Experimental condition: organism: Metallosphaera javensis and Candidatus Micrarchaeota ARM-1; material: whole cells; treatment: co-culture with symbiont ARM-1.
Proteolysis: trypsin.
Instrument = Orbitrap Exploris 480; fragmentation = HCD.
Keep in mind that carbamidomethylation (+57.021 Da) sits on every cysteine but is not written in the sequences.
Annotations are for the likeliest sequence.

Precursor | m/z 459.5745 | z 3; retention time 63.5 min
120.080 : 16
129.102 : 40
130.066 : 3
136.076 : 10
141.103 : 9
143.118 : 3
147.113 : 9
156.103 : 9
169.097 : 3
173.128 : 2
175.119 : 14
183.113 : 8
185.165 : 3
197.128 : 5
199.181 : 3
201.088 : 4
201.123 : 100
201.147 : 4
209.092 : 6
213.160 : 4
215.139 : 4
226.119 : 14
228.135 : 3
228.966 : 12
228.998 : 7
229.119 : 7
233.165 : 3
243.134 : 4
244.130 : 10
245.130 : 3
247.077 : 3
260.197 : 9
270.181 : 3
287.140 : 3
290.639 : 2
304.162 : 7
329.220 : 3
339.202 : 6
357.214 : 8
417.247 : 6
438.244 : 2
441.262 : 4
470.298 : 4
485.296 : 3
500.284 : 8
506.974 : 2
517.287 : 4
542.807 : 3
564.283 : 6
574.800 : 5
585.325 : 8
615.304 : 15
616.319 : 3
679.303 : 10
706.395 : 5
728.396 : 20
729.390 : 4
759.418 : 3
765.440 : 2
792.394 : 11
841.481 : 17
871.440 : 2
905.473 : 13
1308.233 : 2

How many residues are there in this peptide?
It contains 11 residues.

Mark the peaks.
175.119 y1 +R
304.162 y2 +E
417.247 y3 +L
564.283 y4 +M[Oxidation]
679.303 y5 +D
792.394 y6 +L
905.473 y7 +L
517.287 y8^2+ +K
574.800 y9^2+ +D
229.119 b2 +DI
585.325 b5 +DKL
287.140 y2-NH3
500.284 y4-CH4SO
728.396 y6-CH4SO
841.481 y7-CH4SO
542.807 y9-CH4SO^2+
201.123 a2
438.244 parent-CH4SO^3+
357.214 int. IDK
470.298 int. IDKL

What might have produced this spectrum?
DIDKLLDM[Oxidation]LER (prob. 99%)

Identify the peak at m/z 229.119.
The signal at m/z 229.119 is annotated b2: the first 2 residues (DI), charge 1+.

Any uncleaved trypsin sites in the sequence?
1 missed, following K4.

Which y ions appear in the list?
y1, y2, y3, y4, y5, y6, y7, y8 and y9.